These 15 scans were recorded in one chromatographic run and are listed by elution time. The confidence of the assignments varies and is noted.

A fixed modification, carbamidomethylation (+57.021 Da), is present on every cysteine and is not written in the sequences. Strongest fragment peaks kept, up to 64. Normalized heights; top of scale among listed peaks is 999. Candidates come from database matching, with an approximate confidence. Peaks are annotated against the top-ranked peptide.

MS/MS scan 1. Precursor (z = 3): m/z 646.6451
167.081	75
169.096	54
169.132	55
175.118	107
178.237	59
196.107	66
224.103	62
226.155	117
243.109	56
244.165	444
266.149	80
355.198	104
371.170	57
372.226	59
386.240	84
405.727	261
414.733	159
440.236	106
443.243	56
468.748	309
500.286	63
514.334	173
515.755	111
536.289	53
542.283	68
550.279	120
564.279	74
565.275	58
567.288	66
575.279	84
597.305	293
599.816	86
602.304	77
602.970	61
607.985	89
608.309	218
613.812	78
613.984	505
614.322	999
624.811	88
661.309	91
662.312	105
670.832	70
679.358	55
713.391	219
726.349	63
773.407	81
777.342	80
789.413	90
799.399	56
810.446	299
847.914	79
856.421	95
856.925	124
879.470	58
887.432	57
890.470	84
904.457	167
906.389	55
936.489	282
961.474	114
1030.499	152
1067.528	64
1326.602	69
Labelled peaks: none made
Peptide call: not identified

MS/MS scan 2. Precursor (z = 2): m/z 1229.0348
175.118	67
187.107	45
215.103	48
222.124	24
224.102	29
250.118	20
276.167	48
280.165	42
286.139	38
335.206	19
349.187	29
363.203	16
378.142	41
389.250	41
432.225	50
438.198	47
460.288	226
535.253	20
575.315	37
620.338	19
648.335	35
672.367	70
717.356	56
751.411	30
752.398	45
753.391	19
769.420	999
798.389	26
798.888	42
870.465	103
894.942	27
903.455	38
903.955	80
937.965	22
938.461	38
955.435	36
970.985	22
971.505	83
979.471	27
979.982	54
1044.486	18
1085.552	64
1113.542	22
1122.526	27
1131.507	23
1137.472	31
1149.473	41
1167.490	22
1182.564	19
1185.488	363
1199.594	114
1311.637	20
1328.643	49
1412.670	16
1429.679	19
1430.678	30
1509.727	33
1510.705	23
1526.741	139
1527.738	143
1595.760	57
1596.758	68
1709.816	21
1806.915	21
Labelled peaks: 175.118 [y1], 187.107 [a2], 215.103 [b2], 276.167 [y2], 286.139 [b3], 378.142 [S[Phospho]PI internal], 389.250 [y3], 460.288 [y4], 575.315 [y5], 672.367 [y6], 751.411 [y7-H2O], 752.398 [y7-NH3], 769.420 [y7], 798.389 [y15-H3PO4++], 798.888 [y15-H3PO4++ iso1], 870.465 [y8], 903.455 [y17-H3PO4++], 903.955 [y17-H3PO4++ iso1], 971.505 [y9], 1085.552 [y10], 1122.526 [y21-H3PO4++], 1182.564 [y11-NH3], 1199.594 [y11], 1328.643 [y12], 1412.670 [y13-NH3], 1429.679 [y13], 1430.678 [y13 iso1], 1509.727 [y14-NH3], 1526.741 [y14], 1527.738 [y14 iso1], 1595.760 [y15-H3PO4], 1596.758 [y15-H3PO4 iso1]
Peptide call: DVATS[Phospho]PIS[Phospho]PTENNTTPPDALTR
Match confidence: fair
Other contenders: DVAT[Phospho]SPIS[Phospho]PTENNTTPPDALTR (speculative)
Organism: Mus musculus

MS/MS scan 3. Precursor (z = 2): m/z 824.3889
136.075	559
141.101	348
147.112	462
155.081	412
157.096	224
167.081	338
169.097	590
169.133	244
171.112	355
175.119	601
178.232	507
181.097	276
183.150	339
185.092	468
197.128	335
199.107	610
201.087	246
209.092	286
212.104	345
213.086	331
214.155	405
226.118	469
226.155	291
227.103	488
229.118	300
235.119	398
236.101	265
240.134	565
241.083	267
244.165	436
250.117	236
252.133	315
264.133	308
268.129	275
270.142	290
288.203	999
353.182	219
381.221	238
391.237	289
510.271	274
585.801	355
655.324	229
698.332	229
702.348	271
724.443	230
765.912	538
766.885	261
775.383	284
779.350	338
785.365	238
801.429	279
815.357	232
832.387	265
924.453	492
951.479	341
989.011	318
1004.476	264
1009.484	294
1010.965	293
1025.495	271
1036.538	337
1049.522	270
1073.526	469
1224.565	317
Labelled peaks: 141.101 [a2], 147.112 [y1], 169.097 [b2], 226.155 [y2-H2O], 240.134 [b3], 244.165 [y2], 391.237 [y3], 1224.565 [y11]
Peptide call: APASPGTEDACLSFPK
Match confidence: fair

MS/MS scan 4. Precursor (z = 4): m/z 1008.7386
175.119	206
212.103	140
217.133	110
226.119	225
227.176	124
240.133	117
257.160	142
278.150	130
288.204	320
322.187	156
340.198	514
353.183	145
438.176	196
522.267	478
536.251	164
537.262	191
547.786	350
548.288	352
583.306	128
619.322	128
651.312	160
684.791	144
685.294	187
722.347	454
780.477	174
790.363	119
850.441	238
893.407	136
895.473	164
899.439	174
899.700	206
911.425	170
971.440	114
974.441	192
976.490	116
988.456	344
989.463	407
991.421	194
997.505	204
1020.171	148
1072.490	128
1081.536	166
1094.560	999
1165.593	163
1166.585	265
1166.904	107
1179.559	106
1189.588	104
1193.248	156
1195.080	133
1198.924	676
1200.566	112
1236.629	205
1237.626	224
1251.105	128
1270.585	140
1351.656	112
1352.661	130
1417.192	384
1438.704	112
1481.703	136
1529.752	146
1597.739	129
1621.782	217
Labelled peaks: none made
Peptide call: unknown

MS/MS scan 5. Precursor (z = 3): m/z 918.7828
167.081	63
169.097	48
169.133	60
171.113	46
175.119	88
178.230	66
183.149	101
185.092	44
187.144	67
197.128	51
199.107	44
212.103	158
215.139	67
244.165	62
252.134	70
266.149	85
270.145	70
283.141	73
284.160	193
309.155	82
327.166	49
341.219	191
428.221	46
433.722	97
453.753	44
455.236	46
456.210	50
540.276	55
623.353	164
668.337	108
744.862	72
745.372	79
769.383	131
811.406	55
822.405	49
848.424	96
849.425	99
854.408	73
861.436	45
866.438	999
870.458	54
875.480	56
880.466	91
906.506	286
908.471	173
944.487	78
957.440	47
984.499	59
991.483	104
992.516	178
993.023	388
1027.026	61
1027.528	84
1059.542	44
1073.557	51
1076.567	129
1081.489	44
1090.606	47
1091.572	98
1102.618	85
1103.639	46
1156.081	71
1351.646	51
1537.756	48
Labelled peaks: 171.113 [y3++], 244.165 [y2], 341.219 [y3], 453.753 [y9++], 623.353 [y6], 906.506 [y9], 1102.618 [y11]
Peptide call: YDIPATAATATS[Phospho]PTPNPVPSVPANPPK
Match confidence: speculative
Other contenders: YDIPATAATATSPT[Phospho]PNPVPSVPANPPK (speculative)

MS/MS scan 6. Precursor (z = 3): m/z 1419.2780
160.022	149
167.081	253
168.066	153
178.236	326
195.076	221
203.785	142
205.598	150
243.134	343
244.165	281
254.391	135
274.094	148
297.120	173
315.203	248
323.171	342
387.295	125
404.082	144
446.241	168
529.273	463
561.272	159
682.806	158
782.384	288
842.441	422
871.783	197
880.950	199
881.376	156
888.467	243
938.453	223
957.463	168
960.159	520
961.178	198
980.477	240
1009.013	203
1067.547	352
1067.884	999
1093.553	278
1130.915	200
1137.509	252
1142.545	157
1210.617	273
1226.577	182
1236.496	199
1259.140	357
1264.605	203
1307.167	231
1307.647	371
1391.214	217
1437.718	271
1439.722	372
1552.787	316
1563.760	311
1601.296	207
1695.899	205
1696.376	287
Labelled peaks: none made
Peptide call: unassigned

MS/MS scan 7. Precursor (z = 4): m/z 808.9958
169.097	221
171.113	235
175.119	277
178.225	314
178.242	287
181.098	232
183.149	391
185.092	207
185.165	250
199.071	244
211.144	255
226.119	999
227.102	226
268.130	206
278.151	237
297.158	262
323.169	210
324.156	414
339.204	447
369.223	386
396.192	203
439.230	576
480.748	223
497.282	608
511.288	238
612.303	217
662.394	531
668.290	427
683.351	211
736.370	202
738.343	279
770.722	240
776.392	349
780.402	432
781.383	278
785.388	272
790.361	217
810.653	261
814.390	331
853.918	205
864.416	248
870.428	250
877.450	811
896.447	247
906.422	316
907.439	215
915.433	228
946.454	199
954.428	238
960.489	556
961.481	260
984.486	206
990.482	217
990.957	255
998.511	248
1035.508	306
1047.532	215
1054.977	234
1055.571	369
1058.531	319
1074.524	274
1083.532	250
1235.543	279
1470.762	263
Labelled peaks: none made
Peptide call: unassigned

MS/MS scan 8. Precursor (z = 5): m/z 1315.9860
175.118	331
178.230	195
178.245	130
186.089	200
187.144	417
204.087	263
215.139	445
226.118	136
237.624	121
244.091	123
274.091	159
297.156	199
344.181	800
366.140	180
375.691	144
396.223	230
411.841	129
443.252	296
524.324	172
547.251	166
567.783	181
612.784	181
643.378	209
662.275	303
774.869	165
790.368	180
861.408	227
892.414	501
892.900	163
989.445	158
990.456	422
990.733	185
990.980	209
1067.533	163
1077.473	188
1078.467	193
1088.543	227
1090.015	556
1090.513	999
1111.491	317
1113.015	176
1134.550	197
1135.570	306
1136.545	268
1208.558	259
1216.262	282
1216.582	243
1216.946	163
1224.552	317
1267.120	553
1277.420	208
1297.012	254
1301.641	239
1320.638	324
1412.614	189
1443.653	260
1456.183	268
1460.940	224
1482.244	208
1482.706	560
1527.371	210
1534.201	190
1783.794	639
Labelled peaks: none made
Peptide call: unassigned

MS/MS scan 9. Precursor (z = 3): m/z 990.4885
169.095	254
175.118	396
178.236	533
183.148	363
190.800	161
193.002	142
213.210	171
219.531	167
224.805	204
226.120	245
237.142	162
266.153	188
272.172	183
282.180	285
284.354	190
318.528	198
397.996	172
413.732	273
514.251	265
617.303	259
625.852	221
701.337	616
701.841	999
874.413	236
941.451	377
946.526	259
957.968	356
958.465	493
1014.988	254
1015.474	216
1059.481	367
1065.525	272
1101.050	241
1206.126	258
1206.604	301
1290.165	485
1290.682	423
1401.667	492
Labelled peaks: none made
Peptide call: not identified

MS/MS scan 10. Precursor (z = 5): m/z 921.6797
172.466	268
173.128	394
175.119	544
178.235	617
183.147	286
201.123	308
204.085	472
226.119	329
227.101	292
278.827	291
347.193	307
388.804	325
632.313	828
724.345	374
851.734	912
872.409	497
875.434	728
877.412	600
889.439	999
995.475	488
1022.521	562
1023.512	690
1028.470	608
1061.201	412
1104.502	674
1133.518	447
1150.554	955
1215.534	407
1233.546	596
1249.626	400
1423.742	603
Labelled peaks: none made
Peptide call: unidentified

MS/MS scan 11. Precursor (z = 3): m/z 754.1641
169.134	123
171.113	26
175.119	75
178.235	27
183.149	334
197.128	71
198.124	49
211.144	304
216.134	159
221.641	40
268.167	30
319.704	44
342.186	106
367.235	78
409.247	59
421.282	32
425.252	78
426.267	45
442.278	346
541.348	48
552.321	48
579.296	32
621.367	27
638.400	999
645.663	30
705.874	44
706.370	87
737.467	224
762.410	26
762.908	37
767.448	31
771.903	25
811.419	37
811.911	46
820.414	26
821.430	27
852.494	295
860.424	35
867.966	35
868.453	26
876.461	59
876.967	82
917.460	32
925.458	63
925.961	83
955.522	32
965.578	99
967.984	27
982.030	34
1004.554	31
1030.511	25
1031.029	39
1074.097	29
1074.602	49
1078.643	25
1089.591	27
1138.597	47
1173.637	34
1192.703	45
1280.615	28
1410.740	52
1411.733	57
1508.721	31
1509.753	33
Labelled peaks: none made
Peptide call: unassigned

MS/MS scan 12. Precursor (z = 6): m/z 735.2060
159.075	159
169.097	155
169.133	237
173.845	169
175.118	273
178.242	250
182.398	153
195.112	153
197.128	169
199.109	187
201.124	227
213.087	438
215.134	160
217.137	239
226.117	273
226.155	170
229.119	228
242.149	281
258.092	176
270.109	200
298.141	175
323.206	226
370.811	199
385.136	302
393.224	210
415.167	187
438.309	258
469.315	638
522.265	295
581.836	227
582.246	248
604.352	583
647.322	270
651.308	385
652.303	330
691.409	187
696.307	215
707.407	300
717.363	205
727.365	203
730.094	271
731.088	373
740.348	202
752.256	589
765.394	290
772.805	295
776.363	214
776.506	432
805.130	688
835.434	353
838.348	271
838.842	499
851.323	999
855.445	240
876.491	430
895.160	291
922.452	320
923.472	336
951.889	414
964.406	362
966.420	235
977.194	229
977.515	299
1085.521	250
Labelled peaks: none made
Peptide call: unassigned

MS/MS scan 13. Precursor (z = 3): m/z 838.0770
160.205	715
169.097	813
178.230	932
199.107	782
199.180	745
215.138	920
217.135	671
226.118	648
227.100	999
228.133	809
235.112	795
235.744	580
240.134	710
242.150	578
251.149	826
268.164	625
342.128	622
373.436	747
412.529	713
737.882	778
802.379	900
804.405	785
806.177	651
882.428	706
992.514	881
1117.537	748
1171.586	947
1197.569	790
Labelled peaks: none made
Peptide call: no peptide assigned

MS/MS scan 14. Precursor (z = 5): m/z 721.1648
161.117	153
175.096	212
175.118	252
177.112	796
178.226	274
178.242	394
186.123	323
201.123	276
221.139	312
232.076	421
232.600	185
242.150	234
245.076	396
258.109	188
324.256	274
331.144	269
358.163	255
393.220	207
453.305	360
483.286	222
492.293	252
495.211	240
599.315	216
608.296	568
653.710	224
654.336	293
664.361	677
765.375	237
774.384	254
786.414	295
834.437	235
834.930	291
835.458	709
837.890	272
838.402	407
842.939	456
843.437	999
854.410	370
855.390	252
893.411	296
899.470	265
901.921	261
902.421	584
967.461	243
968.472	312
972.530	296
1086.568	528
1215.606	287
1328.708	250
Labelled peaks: none made
Peptide call: not identified

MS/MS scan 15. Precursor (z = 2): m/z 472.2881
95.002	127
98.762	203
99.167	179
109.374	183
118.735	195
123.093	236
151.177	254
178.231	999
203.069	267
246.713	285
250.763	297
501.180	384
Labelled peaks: none made
Peptide call: not identified

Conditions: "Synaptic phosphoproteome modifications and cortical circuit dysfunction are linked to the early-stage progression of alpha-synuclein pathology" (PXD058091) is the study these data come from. This sample is of Mus musculus origin. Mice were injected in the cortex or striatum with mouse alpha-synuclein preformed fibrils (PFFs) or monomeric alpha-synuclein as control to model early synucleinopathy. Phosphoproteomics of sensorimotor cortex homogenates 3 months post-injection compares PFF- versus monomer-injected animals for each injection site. Recorded for this sample: strain: C57; material: sensorimotor cortex homogenate; treatment: alpha-synuclein preformed fibrils; time: 3 months post-injection; extract: phosphopeptide enrichment (PolyMAC). Proteins were proteolysed with trypsin. Acquisition details: instrument Orbitrap Fusion Lumos, fragmentation HCD.